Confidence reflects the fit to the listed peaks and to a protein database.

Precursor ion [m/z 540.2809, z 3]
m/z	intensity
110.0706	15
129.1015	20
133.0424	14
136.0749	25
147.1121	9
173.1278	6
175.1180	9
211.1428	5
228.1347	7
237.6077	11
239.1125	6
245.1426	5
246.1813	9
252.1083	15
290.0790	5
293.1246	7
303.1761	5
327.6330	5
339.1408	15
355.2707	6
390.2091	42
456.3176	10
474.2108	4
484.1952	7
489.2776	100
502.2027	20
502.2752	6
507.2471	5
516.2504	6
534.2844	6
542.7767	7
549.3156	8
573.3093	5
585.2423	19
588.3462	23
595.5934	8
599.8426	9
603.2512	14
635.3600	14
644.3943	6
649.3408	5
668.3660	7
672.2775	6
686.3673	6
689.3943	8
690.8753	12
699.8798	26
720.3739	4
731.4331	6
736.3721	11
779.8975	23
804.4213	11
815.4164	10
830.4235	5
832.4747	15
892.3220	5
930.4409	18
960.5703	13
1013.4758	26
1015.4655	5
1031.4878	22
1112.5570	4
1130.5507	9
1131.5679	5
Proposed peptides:
- KILDDTEDTVVSQR (confidence 0.99)
Monoisotopic mass: 1617.8210 Da; Mass error: -0.1 ppm; Precursor neutral mass: 1617.821 Da; Residues the ladder does not order: K1-L3, D4-T6
Fragment assignments: 175.1180 = y1; 245.1426 = y4(2+); 303.1761 = y2; 355.2707 = b3; 390.2091 = y3; 489.2776 = y4; 507.2471 = b9-H2O(2+); 516.2504 = b9(2+); 588.3462 = y5; 668.3660 = b6-H2O; 686.3673 = b6; 689.3943 = y6; 804.4213 = y7; 815.4164 = b7; 930.4409 = b8; 1013.4758 = b9-H2O; 1031.4878 = b9; 1130.5507 = b10

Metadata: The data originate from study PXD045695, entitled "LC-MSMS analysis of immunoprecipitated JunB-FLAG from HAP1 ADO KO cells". This one is from Homo sapiens. Sample details: strain: HAP1; material: cells; genotype: ADO knockout, transfected with JUNB-FLAG plasmid; health: chronic myelogenous leukemia derived cell line; treatment: non-targeting control siRNA; dose: 25 nM siRNA; medium: IMDM; extract: JUNB-FLAG immunoprecipitation (Flag-Trap), Arg-C digest. Run on Orbitrap Eclipse, fragmented with HCD.